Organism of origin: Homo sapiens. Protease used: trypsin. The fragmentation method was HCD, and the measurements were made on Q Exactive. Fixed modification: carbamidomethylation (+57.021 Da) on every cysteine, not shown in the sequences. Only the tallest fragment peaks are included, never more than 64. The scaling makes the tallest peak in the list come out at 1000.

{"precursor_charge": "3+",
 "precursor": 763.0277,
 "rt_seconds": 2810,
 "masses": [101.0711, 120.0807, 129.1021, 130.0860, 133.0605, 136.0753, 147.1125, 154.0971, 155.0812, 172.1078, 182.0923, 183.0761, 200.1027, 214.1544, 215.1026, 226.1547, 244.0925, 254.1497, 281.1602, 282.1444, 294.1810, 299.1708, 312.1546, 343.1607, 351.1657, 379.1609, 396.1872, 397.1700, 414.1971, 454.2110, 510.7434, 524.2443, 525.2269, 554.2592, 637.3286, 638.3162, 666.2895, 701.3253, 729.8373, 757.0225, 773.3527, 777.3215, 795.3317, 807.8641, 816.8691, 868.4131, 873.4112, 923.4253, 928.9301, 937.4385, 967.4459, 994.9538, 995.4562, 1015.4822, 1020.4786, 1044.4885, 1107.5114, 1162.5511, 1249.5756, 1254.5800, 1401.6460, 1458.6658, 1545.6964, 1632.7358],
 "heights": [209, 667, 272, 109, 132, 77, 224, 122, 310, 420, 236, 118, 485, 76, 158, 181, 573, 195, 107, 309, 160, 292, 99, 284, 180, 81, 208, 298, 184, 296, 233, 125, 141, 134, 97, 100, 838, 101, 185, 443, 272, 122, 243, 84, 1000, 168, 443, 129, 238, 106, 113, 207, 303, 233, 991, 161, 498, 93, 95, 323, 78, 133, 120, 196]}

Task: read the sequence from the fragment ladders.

Precursor neutral mass is 2286.061 Da (m/z 763.0277, charge state 3+).

Beginning at water plus a proton (19.018), read the y ions from the C-terminus:
y1 147.1125: +128.0947 = K
y2 294.1810: +147.0685 = F
y3 454.2110: +160.0300 = C(+57.02)
y5 666.2895: +212.0785 = perhaps D + P (order unknown)
y6 795.3317: +129.0422 = E
y7 923.4253: +128.0936 = K
y8 1020.4786: +97.0533 = P
y9 1107.5114: +87.0328 = S
y10 1254.5800: +147.0686 = F
y11 1401.6460: +147.0660 = F
y12 1458.6658: +57.0198 = G
y13 1545.6964: +87.0306 = S
y14 1632.7358: +87.0394 = S
Whole peptide (MH+) minus the last y ion: 654.33 = an unresolved gap

From the N-terminus, the b series, with one proton (1.007) as its origin:
b2 200.1027: +199.0954 = perhaps A + Q (order unknown)
b3 299.1708: +99.0681 = V
b4 414.1971: +115.0263 = D

Across the two ladders, b 414.1971 to the complement of y 1632.7358: 241.14 = perhaps L/I + Q (order unknown)

Reading, N- to C-terminus: {199.0954}VD{241.14}SSGFFSPKE{212.0785}CFK (unresolved stretches are given as masses).

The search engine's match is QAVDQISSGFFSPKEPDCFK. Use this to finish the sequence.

The gap of 199.0954 is QA, calculated 199.096.
The gap of 241.14 is QI, calculated 241.143.
The gap of 212.0785 is PD, calculated 212.080.
Peptide mass: 2286.063 Da (calculated).

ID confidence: secure
Fragment annotation:
  101.0711 a1
  120.0807 imm F
  129.1021 y1-H2O
  130.0860 y1-NH3
  147.1125 y1
  172.1078 a2
  182.0923 b2-H2O
  183.0761 b2-NH3
  200.1027 b2
  215.1026 internal VD
  226.1547 internal PK
  244.0925 internal DQ
  281.1602 b3-H2O
  282.1444 b3-NH3
  294.1810 y2
  299.1708 b3
  343.1607 internal VDQ
  379.1609 internal SSGF
  396.1872 b4-H2O
  397.1700 b4-NH3
  414.1971 b4
  454.2110 y3
  510.7434 y8 2+
  524.2443 b5-H2O
  525.2269 b5-NH3
  554.2592 y9 2+
  637.3286 b6-H2O
  638.3162 b6-NH3
  666.2895 y5
  701.3253 y11 2+
  729.8373 y12 2+
  757.0225 parent-H2O 3+
  773.3527 y13 2+
  777.3215 y6-H2O
  795.3317 y6
  807.8641 y14-H2O 2+
  816.8691 y14 2+
  868.4131 b9-H2O
  873.4112 y15 2+
  923.4253 y7
  928.9301 y16-NH3 2+
  937.4385 y16 2+
  994.9538 y17 2+
  995.4562 y17 2+ 13C
  1015.4822 b10-H2O
  1020.4786 y8
  1044.4885 y18 2+
  1107.5114 y9
  1162.5511 b11-H2O
  1249.5756 b12-H2O
  1254.5800 y10
  1401.6460 y11
  1458.6658 y12
  1545.6964 y13
  1632.7358 y14